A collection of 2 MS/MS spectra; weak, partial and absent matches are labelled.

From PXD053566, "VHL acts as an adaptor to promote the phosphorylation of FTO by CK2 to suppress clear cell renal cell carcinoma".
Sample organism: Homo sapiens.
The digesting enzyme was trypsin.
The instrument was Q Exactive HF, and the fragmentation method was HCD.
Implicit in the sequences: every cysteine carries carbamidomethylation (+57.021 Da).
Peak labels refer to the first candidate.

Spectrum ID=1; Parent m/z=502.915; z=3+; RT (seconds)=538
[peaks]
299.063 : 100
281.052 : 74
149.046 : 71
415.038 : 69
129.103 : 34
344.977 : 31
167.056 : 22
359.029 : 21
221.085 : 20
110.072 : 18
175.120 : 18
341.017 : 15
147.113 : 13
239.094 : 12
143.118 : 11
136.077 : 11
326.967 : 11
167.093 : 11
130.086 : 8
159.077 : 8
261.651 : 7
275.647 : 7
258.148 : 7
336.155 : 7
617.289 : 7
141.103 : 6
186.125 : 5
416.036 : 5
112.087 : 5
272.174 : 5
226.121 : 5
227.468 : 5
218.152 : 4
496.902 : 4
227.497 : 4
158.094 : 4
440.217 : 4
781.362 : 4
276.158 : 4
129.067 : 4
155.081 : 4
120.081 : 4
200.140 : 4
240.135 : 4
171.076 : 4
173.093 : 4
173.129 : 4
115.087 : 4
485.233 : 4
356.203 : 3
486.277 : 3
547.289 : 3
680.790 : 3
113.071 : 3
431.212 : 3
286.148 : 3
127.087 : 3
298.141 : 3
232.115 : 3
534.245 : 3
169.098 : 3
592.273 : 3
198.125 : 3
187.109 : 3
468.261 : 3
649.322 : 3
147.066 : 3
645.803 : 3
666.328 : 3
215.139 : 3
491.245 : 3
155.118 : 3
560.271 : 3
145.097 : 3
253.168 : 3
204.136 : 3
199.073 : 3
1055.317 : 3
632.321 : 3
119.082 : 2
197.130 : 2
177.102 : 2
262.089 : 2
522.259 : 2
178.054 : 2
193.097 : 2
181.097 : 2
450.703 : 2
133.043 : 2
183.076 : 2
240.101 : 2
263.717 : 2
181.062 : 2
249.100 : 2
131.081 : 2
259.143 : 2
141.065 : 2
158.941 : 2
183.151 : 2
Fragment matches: none made
Best candidate: no peptide assigned

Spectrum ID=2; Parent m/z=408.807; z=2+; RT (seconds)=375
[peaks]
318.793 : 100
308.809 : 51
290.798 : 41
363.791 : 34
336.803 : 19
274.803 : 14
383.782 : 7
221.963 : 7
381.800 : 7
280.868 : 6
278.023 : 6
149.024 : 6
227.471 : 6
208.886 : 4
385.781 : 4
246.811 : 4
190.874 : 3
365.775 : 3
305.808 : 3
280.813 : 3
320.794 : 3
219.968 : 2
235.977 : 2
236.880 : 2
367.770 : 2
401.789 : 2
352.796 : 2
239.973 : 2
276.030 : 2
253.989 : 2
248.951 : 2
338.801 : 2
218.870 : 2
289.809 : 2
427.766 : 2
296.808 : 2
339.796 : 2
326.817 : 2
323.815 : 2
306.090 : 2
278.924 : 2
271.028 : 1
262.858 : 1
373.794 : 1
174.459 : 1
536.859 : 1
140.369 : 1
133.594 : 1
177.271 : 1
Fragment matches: none made
Best candidate: none found